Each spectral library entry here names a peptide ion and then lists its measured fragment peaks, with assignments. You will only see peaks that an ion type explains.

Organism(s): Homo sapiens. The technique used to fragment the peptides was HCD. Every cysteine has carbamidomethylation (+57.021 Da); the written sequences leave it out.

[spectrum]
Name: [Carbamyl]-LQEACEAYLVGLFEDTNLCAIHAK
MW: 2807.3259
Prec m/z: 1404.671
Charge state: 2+
ProductMz	rel_int	annotation
209.103	185	internal HA
258.108	241	internal QE
285.156	367	b2
290.081	182	internal CE
329.146	310	internal QEA
355.209	416	y3
361.118	458	internal EAC
397.173	162	b3-NH3
414.198	909	b3
432.155	171	internal ACEA
468.209	186	b4-NH3
468.293	158	y4
485.234	999	b4
524.182	113	internal CEAY
645.267	142	b5
699.362	334	y6
774.310	203	b6
812.449	111	y7
845.344	265	b7
1027.536	212	y9
1254.585	111	y11-NH3
1418.679	170	y12
1419.691	196	y12 isotope
1588.778	566	y14
1589.779	614	y14 isotope
1687.849	203	y15
1688.843	243	y15 isotope
Reliability: confident, 99%

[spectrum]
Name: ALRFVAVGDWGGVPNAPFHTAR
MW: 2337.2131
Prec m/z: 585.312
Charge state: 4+
ProductMz	rel_int	annotation
110.072	101	H immonium
120.081	107	F immonium
143.119	85	internal VA-CO
159.092	517	W immonium
171.114	69	internal VA
212.104	204	internal PN
283.141	180	internal PNA
301.130	78	internal WGG
347.205	71	y3
364.697	72	y6++
400.214	77	y7++
484.264	64	y4
497.254	132	y9-NH3++
505.764	999	y9++
612.320	206	y12++
631.331	59	y5
658.406	340	b6
728.386	498	y6
757.475	173	b7
799.425	153	y7
814.499	112	b8
913.467	130	y8
929.523	579	b9
1010.520	418	y9
1229.654	61	b12
Reliability: confident, 99%

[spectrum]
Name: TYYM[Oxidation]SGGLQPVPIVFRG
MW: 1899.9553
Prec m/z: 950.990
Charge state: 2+
ProductMz	rel_int	annotation
120.081	123	F immonium
136.076	472	Y immonium
197.129	76	internal PV
211.144	118	internal PI
215.115	83	y2-NH3
237.123	441	a2
242.149	95	internal LQ
265.118	326	b2
310.212	96	internal VPI
311.105	66	internal YM[Oxidation]
362.181	108	y3-NH3
379.210	123	y3
428.182	127	b3
461.252	63	y4-NH3
478.278	105	y4
671.389	105	y6-NH3
688.413	587	y6
884.536	999	y8
995.570	72	y9-NH3
1012.592	288	y9
1125.675	79	y10
1239.718	135	y12
1326.752	239	y13
Reliability: confident, 99%